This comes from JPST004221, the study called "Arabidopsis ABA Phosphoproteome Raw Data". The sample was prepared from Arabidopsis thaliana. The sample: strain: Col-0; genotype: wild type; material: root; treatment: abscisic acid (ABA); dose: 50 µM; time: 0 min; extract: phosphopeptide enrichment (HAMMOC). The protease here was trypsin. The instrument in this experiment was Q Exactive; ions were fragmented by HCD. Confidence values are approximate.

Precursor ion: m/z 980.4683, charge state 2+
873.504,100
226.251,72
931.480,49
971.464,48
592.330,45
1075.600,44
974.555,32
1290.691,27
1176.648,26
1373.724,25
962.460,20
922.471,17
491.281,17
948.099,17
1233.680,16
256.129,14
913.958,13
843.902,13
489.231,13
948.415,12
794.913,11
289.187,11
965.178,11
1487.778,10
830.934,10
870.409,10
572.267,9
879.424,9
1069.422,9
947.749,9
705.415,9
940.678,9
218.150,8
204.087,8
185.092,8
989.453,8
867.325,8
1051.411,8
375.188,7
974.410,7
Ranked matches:
  TTATNT(ph)GGTTTPAITTTAAK (99%)
PTMs: phosphorylation on T6; Calculated monoisotopic mass: 1958.9198 Da; Intensity explained: 74%; Bonds covered: 15 of 19; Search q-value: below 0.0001; Taxon: Arabidopsis thaliana
Peaks accounted for:
218.15: y2
289.19: y3
491.28: y5
592.33: y6
705.42: y7
873.50: y9
974.56: y10
1075.60: y11
1176.65: y12
1233.68: y13
1290.69: y14
843.90: y17(2+)
879.42: y18(2+)
375.19: b4
489.23: b5
1373.72: y15-H3PO4
1487.78: y16-H3PO4
794.91: y17-H3PO4(2+)
870.41: y18-H2O(2+)
185.09: b2-H2O
256.13: b3-H2O
572.27: b6-H3PO4
867.33: b9-H2O
989.45: b11-H3PO4
1069.42: b11-H2O
931.48: parent-H3PO4(2+)
971.46: parent-H2O(2+)